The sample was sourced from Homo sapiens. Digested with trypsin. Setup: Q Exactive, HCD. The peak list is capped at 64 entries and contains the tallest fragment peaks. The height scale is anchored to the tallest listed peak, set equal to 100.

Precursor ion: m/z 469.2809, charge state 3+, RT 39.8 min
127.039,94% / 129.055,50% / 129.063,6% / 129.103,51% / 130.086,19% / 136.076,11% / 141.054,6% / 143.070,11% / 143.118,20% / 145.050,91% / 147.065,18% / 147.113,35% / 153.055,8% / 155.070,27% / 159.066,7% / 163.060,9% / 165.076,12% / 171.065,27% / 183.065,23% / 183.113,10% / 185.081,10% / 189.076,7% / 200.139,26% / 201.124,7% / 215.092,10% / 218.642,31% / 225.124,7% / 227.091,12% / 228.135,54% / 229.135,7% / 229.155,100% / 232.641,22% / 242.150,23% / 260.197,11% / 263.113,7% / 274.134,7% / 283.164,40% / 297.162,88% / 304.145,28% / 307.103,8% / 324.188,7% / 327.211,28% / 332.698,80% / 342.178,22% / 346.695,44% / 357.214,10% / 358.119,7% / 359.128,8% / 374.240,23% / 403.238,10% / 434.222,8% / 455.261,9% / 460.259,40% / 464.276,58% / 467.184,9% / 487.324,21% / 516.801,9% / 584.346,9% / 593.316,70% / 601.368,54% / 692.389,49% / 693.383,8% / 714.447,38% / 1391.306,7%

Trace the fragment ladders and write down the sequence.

Precursor: m/z 469.2809; charge: 3+; neutral mass: 1404.821 Da.

The y ions, taken from the C-terminus, build up from water plus a proton (19.018):
y1 147.113: +128.095 = K
y2 260.197: +113.084 = L/I
y3 374.240: +114.043 = N
y4 487.324: +113.084 = L/I
y5 601.368: +114.044 = N
y6 714.447: +113.079 = L/I
Interval from the last y ion to the full peptide (MH+): 691.38 = a stretch that the mass alone does not identify

b series, N-terminal residue first, counted from a proton (1.007):
b ion 327.211: +326.204 = a stretch that the mass alone does not identify
b ion 464.276: +137.065 = H
b ion 593.316: +129.040 = E
b ion 692.389: +99.073 = V

Putting the steps together: [326.204]HEVLNLNLK. This is not a full sequence. Mass does not tell L from I, so L stands for either.

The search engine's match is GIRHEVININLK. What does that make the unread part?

- GIR: calculated 326.207, observed 326.204
Total: 1404.820 Da calculated, 1404.821 Da from the precursor.

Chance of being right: 99%
Ions assigned: 129.10 y1-H2O; 130.09 y1-NH3; 143.12 a2; 147.11 y1; 232.64 b4²⁺; 260.20 y2; 297.16 b5²⁺; 327.21 b3; 342.18 int. NIN; 346.70 b6²⁺; 357.21 y3-NH3; 374.24 y3; 403.24 b7²⁺; 455.26 int. ININ; 460.26 b8²⁺; 464.28 b4; 487.32 y4; 516.80 b9²⁺; 584.35 y5-NH3; 593.32 b5; 601.37 y5; 692.39 b6; 714.45 y6